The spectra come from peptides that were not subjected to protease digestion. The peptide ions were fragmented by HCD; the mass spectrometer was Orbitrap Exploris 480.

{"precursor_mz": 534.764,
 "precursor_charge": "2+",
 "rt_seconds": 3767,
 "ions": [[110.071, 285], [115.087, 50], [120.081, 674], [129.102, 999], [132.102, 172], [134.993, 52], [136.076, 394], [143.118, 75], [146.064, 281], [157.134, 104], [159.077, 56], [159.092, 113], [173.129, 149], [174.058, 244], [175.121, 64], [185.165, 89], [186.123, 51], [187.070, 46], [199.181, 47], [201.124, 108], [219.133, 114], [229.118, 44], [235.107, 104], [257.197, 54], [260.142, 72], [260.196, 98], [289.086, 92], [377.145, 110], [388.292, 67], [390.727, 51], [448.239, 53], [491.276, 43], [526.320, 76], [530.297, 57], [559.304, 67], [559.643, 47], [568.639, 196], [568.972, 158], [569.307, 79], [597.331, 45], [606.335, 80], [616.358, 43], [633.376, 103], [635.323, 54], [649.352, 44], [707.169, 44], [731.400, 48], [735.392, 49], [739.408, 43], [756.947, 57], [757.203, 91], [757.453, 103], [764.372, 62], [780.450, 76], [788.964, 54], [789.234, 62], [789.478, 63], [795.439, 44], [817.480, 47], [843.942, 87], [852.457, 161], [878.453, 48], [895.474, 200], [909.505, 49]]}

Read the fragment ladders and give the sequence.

The precursor is at m/z 534.764, its charge is 2+, and its neutral mass is 1067.513 Da.

y-ion ladder, read starting at the C-terminus, from H2O plus a proton (19.018):
y1 132.102: +113.084 = L/I
y2 260.196: +128.094 = K
y3 388.292: +128.096 = K
y5 633.376: +245.084 = a gap that fits M + N (order open)
y6 780.450: +147.074 = F
y7 895.474: +115.024 = D
How far from the last y ion to MH+? 173.05 = M with the terminal +42.01

b fragments, read from the N-terminus, starting with one proton (1.007):
b1 174.058: +173.051 = M with the terminal +42.01
b2 289.086: +115.028 = D

Sequence with mass gaps: (+42.01)-MDF{245.084}KKL. Mass does not tell L from I, so L stands for either.

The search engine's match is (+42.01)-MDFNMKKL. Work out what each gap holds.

Gap 245.084 -> NM (245.083)
Calculated mass 1067.514 Da; observed 1067.513 Da.

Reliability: 99%
Fragment ions: 132.10 -> y1, 260.20 -> y2, 388.29 -> y3, 633.38 -> y5, 780.45 -> y6, 390.73 -> y6(2+), 895.47 -> y7, 448.24 -> y7(2+), 174.06 -> b1, 289.09 -> b2, 878.45 -> y7-NH3, 146.06 -> a1, 377.15 -> int(DFN), 120.08 -> imm(F)